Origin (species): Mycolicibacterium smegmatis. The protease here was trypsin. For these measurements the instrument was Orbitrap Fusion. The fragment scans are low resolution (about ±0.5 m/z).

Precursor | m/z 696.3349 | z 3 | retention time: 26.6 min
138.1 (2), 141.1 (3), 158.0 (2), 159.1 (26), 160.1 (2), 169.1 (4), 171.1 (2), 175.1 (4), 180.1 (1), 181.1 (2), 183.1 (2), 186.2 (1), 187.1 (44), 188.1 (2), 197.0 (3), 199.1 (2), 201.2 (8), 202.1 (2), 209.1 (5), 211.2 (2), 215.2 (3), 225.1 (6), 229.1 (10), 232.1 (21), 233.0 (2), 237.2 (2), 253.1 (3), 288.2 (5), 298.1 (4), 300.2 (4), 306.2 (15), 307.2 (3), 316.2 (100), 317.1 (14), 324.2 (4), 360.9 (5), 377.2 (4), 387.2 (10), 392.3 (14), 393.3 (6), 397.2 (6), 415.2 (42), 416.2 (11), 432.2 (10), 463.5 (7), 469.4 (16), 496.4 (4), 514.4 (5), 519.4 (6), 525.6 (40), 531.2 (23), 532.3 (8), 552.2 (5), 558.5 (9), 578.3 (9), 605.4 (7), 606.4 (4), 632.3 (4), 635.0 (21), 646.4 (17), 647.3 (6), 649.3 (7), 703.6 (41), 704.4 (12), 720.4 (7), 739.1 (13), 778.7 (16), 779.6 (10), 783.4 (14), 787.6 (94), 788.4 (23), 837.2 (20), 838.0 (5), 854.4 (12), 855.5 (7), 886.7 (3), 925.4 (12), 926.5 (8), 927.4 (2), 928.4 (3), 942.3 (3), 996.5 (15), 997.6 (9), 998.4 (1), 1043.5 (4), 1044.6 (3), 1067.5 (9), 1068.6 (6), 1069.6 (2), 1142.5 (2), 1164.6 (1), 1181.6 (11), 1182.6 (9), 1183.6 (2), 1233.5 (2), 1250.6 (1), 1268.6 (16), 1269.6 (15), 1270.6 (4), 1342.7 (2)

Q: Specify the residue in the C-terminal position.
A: That is arginine (R).

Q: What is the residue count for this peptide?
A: Number of residues: 21.

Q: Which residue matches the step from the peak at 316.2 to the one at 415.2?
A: The difference is 99.0, which corresponds to valine (V), residue mass 99.1.

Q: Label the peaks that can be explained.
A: 159.1 -> a2; 169.1 -> b2-H2O; 175.1 -> y1; 187.1 -> b2; 215.2 -> y2-NH3; 232.1 -> y2; 288.2 -> a3; 298.1 -> b3-H2O; 306.2 -> b6²⁺; 316.2 -> b3; 387.2 -> a4; 392.3 -> y7²⁺; 397.2 -> b4-H2O; 415.2 -> b4; 416.2 -> b4 13C; 432.2 -> y4; 469.4 -> y14³⁺; 525.6 -> y16³⁺; 531.2 -> y5; 532.3 -> y5 13C; 558.5 -> y17³⁺; 635.0 -> y13²⁺; 646.4 -> y6; 647.3 -> y6 13C; 703.6 -> y14²⁺; 739.1 -> y15²⁺; 783.4 -> y7; 787.6 -> y16²⁺; 837.2 -> y17²⁺; 854.4 -> y8; 855.5 -> y8 13C; 925.4 -> y9; 926.5 -> y9 13C; 928.4 -> b19²⁺; 996.5 -> y10; 997.6 -> y10 13C; 1067.5 -> y11; 1068.6 -> y11 13C; 1181.6 -> y12; 1182.6 -> y12 13C; 1233.5 -> b13; 1268.6 -> y13; 1269.6 -> y13 13C

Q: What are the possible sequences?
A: DAEVVPAHSNAAAAHDVAEGR
ID confidence: very high, 99%
Runners-up: none in contention

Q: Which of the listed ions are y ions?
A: y1, y2, y4, y5, y6, y7, y8, y9, y10, y11, y12, y13, y14, y15, y16 and y17.

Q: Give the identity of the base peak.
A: The signal at m/z 316.2 corresponds to b3, namely the first 3 residues (DAE), charge 1+.

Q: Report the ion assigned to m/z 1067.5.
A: That peak, m/z 1067.5, is y11: the last 11 residues (AAAAHDVAEGR), charge 1+.

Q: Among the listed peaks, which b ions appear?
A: b2, b3, b4, b6, b13 and b19.